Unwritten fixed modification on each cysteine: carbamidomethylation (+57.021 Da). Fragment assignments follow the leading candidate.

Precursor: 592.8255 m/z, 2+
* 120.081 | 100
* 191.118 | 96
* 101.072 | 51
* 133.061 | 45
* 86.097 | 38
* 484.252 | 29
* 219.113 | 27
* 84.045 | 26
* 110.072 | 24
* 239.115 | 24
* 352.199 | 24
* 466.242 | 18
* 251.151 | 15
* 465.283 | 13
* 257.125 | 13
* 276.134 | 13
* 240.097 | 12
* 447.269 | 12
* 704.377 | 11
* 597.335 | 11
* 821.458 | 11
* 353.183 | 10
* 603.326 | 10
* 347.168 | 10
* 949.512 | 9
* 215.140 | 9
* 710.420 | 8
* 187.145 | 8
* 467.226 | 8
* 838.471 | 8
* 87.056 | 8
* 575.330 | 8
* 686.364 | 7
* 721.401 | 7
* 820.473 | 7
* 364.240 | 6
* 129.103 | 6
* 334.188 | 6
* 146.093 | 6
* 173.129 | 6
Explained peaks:
* 120.081 = F immonium
* 191.118 = a2+
* 101.072 = Q immonium
* 133.061 = y1+
* 86.097 = L/I immonium
* 484.252 = y4+
* 219.113 = b2+
* 84.045 = Q-NH3 immonium
* 110.072 = H immonium
* 239.115 = internal HT
* 352.199 = internal LHT
* 466.242 = y4-H2O+
* 251.151 = internal LH
* 465.283 = internal LLHT
* 257.125 = internal QQ
* 276.134 = internal FQ
* 597.335 = y5+
* 821.458 = y7-NH3+
* 347.168 = b3+
* 949.512 = y8-NH3+
* 215.140 = internal TL
* 710.420 = y6+
* 187.145 = internal TL-CO
* 467.226 = y4-NH3+
* 87.056 = N immonium
* 820.473 = y7-H2O+
* 334.188 = internal LHT-H2O
Call: AFQQLLHTLN
ID confidence: confident, 99%
Not ruled out: -
PTMs: none; Molecular formula: C54H85N15O15; Calculated mass: 1183.6350 Da; Error: +1.3 ppm; Share of listed intensity explained: 86%; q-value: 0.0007; Neutral mass: 1183.636 Da; Cleavage: one end was not made by the enzyme; Residues whose order the peaks leave open: A1-F2, H7-L9

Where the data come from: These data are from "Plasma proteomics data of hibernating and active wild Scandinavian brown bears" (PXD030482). Taxonomy: Ursus arctos arctos. Recorded for this sample: material: blood plasma (EDTA); extract: 50K MWCO filter permeate. The protein sample was treated with trypsin for digestion. Note that the data were acquired on Q Exactive HF with HCD fragmentation.